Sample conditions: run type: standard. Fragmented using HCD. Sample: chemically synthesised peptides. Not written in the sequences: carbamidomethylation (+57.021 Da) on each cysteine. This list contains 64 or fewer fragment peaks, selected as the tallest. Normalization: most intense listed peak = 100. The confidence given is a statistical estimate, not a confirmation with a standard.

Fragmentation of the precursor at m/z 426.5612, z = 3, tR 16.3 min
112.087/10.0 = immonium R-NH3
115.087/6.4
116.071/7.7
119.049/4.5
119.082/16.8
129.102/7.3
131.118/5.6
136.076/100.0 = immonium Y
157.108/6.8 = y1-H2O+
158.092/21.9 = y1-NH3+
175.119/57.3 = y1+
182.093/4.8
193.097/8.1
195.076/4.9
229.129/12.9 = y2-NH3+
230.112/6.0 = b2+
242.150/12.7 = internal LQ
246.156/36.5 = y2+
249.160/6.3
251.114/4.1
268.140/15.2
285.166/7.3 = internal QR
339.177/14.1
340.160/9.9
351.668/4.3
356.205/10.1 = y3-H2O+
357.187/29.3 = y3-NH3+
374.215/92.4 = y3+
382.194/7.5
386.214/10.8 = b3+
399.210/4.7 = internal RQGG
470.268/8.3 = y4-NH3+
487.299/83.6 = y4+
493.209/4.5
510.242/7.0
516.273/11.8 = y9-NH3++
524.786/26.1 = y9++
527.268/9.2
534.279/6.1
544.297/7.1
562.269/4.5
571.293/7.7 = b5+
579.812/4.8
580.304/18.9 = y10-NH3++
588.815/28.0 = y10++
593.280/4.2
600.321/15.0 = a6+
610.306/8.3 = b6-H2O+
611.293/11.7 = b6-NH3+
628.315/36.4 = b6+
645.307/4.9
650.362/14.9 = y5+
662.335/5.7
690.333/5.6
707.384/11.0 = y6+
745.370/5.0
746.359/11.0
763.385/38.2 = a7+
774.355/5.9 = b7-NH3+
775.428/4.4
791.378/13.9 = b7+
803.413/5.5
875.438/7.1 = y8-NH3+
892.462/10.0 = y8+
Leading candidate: TQRQGGYLQAR [near certain, 99%]
Molecular formula: C53H88N20O17 | Error: -1.5 ppm